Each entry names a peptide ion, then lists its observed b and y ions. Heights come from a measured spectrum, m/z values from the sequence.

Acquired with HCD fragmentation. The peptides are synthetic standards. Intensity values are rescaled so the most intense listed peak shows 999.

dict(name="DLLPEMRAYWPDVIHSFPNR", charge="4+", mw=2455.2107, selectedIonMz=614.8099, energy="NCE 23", peak_mz=[175.12, 229.12, 342.20, 379.19, 386.21, 394.54, 435.73, 485.27, 533.28, 591.31, 620.32, 630.31, 638.31, 673.33, 684.35, 705.68, 743.37, 757.37, 870.46], abundance=[2, 285, 84, 23, 6, 2, 8, 15, 2, 30, 20, 27, 2, 16, 10, 999, 255, 22, 3], ann=["y1", "b2", "b3", "y6²⁺", "y3", "y10³⁺", "y7²⁺", "y8²⁺", "y4", "y10²⁺", "y5", "y15³⁺", "b10²⁺", "y16³⁺", "y11²⁺", "y17³⁺", "y18³⁺", "y6", "y7"])

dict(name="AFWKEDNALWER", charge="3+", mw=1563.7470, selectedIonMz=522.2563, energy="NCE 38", peak_mz=[175.12, 219.11, 245.62, 302.17, 304.16, 405.19, 446.20, 490.24, 533.29, 580.79, 603.32, 662.33, 673.83, 674.36, 777.36, 788.40, 891.40, 903.43, 962.44, 1032.47, 1160.57], abundance=[374, 98, 10, 10, 199, 21, 10, 999, 15, 76, 412, 25, 12, 120, 50, 112, 82, 126, 37, 304, 59], ann=["y1", "b2", "y3²⁺", "y4²⁺", "y2", "b3", "b7²⁺", "y3", "b4", "y9²⁺", "y4", "b5", "y10²⁺", "y5", "b6", "y6", "b7", "y7", "b8", "y8", "y9"])

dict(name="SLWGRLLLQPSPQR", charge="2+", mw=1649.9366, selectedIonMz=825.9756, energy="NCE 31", peak_mz=[175.12, 201.12, 400.23, 584.32, 600.33, 712.37, 713.41, 725.92, 826.49, 938.54, 939.58, 1051.63, 1067.64, 1251.72, 1476.83], abundance=[11, 1, 4, 14, 5, 4, 2, 1, 999, 4, 5, 8, 14, 5, 5], ann=["y1", "b2", "y3", "y5", "b5", "y6", "b6", "y12²⁺", "b7", "y8", "b8", "y9", "b9", "b11", "b13"])

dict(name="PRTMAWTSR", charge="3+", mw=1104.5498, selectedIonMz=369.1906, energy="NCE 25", peak_mz=[175.12, 178.11, 182.10, 243.63, 254.16, 262.15, 275.14, 279.15, 355.21, 363.20, 372.19, 486.25, 504.76, 549.28, 557.29, 620.32, 743.37], abundance=[338, 33, 39, 104, 74, 250, 49, 62, 112, 999, 72, 310, 38, 432, 698, 133, 53], ann=["y1", "b3²⁺", "y3²⁺", "b4²⁺", "b2", "y2", "y4²⁺", "b5²⁺", "b3", "y3", "b6²⁺", "b4", "y8²⁺", "y4", "b5", "y5", "b6"])

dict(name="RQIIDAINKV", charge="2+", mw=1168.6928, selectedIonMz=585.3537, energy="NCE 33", peak_mz=[118.09, 246.18, 285.17, 313.68, 349.20, 360.22, 398.25, 405.75, 462.77, 473.31, 511.34, 526.81, 544.35, 626.36, 659.37, 697.40, 772.46, 810.48, 924.53, 1013.60, 1052.62], abundance=[14, 324, 24, 32, 29, 157, 71, 4, 4, 14, 113, 10, 59, 848, 10, 999, 4, 819, 666, 4, 22], ann=["y1", "y2", "b2", "b5²⁺", "b6²⁺", "y3", "b3", "b7²⁺", "b8²⁺", "y4", "b4", "b9²⁺", "y5", "b5", "y6", "b6", "y7", "b7", "b8", "y9", "b9"])

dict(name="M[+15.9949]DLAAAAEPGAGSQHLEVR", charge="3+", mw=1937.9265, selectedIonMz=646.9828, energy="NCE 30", peak_mz=[175.12, 263.07, 274.19, 376.15, 403.23, 447.19, 463.25, 498.76, 516.31, 518.23, 527.28, 575.80, 589.27, 640.32, 653.37, 660.30, 675.84, 711.36, 746.88, 781.43, 782.40, 789.34, 838.94, 868.46, 896.45, 925.48, 996.52, 1053.54, 1150.60, 1279.64, 1350.68], abundance=[28, 324, 78, 357, 42, 87, 7, 29, 38, 43, 41, 999, 32, 55, 37, 15, 77, 119, 140, 18, 112, 9, 23, 24, 8, 87, 31, 58, 392, 28, 9], ann=["y1", "b2", "y2", "b3", "y3", "b4", "y8²⁺", "y9²⁺", "y4", "b5", "y10²⁺", "y11²⁺", "b6", "y12²⁺", "y5", "b7", "y13²⁺", "y14²⁺", "y15²⁺", "y6", "y16²⁺", "b8", "y17²⁺", "y7", "y18²⁺", "y8", "y9", "y10", "y11", "y12", "y13"])

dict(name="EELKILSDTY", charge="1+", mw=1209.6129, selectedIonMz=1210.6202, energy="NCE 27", peak_mz=[259.09, 372.18, 500.27, 613.36, 711.36, 726.44, 813.47, 839.45, 928.50, 952.53, 1029.55], abundance=[160, 276, 313, 999, 107, 693, 206, 150, 380, 201, 251], ann=["b2", "b3", "b4", "b5", "y6", "b6", "b7", "y7", "b8", "y8", "b9"])